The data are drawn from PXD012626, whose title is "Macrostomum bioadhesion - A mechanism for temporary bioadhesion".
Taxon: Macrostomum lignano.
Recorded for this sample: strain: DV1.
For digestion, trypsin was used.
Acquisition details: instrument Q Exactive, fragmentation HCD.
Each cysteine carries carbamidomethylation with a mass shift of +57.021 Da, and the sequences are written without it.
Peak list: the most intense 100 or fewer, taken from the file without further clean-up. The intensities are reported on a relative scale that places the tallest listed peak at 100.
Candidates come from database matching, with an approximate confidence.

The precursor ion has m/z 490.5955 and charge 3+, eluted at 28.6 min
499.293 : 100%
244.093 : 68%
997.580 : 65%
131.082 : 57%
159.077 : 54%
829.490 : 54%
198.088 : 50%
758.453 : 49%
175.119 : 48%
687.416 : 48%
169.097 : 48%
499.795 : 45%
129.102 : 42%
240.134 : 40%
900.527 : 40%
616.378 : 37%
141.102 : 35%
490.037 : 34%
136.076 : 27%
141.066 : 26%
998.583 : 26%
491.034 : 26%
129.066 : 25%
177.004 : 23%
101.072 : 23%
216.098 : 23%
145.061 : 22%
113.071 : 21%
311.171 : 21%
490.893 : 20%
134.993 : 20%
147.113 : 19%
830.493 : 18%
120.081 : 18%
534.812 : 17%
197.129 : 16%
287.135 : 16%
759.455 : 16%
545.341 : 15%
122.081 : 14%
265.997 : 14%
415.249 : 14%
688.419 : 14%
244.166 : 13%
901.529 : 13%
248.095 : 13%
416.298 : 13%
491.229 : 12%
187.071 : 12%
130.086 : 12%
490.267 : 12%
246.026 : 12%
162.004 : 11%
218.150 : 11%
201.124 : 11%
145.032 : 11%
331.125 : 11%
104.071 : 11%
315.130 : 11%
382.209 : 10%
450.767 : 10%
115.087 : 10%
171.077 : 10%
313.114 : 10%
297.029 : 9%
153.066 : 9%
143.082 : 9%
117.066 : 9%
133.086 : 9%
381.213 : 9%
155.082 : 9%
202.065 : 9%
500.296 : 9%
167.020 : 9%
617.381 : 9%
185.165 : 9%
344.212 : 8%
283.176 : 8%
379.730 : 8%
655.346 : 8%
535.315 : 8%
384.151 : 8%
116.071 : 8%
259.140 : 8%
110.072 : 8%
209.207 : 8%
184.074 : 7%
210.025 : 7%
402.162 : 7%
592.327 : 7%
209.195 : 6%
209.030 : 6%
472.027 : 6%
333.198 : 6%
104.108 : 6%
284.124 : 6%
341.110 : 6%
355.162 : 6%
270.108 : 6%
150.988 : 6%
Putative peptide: ASGADAPAAAAAELKR
Estimated confidence: very high
Other possibilities: none close
Modified residues: none | Calculated monoisotopic mass: 1468.7634 Da | Precursor error: +0.9 ppm | Bond coverage: 13 of 15 | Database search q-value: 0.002
Fragment ions: 101.072 GA-CO internal, 115.087 AA-CO internal, 117.066 SG-CO internal, 129.066 GA internal, 131.082 a2, 141.066 b2-H2O, 141.102 AP-CO internal, 143.082 AA internal, 145.061 SG internal, 159.077 b2, 169.097 AP internal, 175.119 y1, 187.071 AD internal, 198.088 b3-H2O, 216.098 b3, 240.134 APA internal, 244.093 GAD internal, 259.140 a4, 284.124 DAP internal, 287.135 b4, 311.171 APAA internal, 315.130 GADA internal, 331.125 SGAD internal, 344.212 y6^2+, 355.162 ADAP internal, 379.730 y7^2+, 382.209 PAAAA internal, 384.151 b5-H2O, 402.162 b5, 415.249 y8^2+, 416.298 y3, 450.767 y9^2+, 499.293 y10^2+, 499.795 y10^2+ iso1, 500.296 y10^2+ iso2, 534.812 y11^2+, 535.315 y11^2+ iso1, 545.341 y4, 592.327 y12^2+, 616.378 y5, 617.381 y5 iso1, 687.416 y6, 688.419 y6 iso1, 758.453 y7, 759.455 y7 iso1, 829.490 y8, 830.493 y8 iso1, 900.527 y9, 901.529 y9 iso1, 997.580 y10, 998.583 y10 iso1